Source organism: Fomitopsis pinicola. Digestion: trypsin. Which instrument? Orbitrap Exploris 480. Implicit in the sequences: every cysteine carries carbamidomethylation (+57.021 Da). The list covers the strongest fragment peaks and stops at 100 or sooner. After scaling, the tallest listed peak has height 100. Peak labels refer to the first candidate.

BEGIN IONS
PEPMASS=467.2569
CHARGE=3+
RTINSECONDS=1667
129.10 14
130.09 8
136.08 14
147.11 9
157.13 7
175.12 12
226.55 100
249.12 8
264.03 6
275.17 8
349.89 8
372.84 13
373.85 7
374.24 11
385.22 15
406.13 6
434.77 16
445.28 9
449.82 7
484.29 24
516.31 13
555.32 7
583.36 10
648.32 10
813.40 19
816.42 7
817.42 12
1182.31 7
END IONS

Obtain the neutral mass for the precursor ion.
It comes to 1398.749 Da, via (m/z − 1.00728) × 3.

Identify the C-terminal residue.
Lysine [K].

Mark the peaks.
y1-H2O 129.10
y1-NH3 130.09
y1 147.11
y3 275.17
y4 374.24
b3 385.22
y5 445.28
b4 484.29
y6 516.31
b5 583.36
b7 813.40
y9 817.42

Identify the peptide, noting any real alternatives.
RVEVVDDAAAVGAK (very strong)

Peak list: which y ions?
y1, y3, y4, y5, y6 and y9.

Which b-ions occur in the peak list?
b3, b4, b5 and b7.